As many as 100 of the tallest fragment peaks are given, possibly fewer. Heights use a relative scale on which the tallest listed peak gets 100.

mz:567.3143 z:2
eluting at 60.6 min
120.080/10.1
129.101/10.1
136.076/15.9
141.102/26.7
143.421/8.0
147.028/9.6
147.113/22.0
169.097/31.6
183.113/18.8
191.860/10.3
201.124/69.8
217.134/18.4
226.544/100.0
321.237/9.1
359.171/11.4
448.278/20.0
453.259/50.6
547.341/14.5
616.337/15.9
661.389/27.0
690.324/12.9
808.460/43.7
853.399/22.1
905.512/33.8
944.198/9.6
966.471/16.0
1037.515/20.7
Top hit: EVPFNVSTLK, 0.99
Theoretical neutral mass: 1132.6128 Da
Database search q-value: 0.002
Protein match: Nucleotide-binding protein (SAMN02745226_00304, A0A1M7RXR4)
Position in protein: 153-162
Observed mass: 1132.614 Da
Residues whose order the peaks leave open: E1-V2, N5-V6, S7-L9
Ion assignments:
201.124 a2
453.259 y8++
808.460 y7
905.512 y8
661.389 y6
147.113 y1
448.278 y4
359.171 internal-PFN
120.080 immonium F
129.101 y1-H2O

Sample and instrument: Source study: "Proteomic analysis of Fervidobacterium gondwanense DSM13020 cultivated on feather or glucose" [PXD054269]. Species of origin: Fervidobacterium gondwanense DSM 13020. Recorded for this sample: strain: DSM 13020; genome: CP126501. Protein cleavage by trypsin. Instrument of acquisition: Orbitrap Exploris 480.